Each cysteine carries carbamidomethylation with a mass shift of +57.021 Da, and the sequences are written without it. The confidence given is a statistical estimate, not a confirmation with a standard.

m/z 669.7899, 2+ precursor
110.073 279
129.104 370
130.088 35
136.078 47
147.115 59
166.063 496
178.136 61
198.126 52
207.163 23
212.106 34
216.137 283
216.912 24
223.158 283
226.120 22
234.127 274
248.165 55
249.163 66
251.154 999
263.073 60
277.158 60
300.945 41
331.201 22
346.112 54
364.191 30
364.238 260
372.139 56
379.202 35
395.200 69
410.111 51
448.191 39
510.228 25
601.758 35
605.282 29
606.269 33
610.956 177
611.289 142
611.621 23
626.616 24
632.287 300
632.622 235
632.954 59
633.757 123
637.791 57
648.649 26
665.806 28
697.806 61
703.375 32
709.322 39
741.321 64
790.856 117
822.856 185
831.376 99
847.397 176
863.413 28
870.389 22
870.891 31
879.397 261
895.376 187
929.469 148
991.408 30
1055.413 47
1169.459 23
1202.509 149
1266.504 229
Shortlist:
1. M[+15.9949]DM[+15.9949]PEAEENLK (prob. 90%)
Mods: oxidation on M1 and oxidation on M3 | Molecular formula: C53H87N13O23S2 | Precursor mass error: +12.9 ppm | Bonds covered: 4 of 10 | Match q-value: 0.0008 | From protein: GTPase Obg (obgE, A0AAW9JWZ7) | Location: 284-294 | Neutral mass: 1337.565 Da | Order not shown by the fragments: M1-D2, P4-E5, A6-L10
Fragment matches:
y1-H2O: 129.104
y1-NH3: 130.088
y1: 147.115
b2: 263.073
b3-CH4SO: 346.112
b3: 410.111
parent-CH4SO++: 637.791
y6: 703.375
y8: 929.469
Apparently also in the isolation window: IHLYSKPNCPQCDM[+15.9949]TK [z=3] - y2 248.165, b2 251.154, b3 364.238, y3 395.200, y4 510.228, y7 895.376, y8 1055.413, y9 1169.459, y10 1266.504

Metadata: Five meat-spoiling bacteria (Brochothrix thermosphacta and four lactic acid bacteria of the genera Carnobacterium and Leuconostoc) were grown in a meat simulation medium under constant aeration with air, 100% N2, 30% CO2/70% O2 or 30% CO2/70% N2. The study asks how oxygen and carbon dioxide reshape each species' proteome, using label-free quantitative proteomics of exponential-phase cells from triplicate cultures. Experimental condition: material: bacterial cells; medium: meat simulation medium; time: exponential growth phase. Digestion protease: trypsin. Instrument and fragmentation method: Q Exactive HF-X, HCD.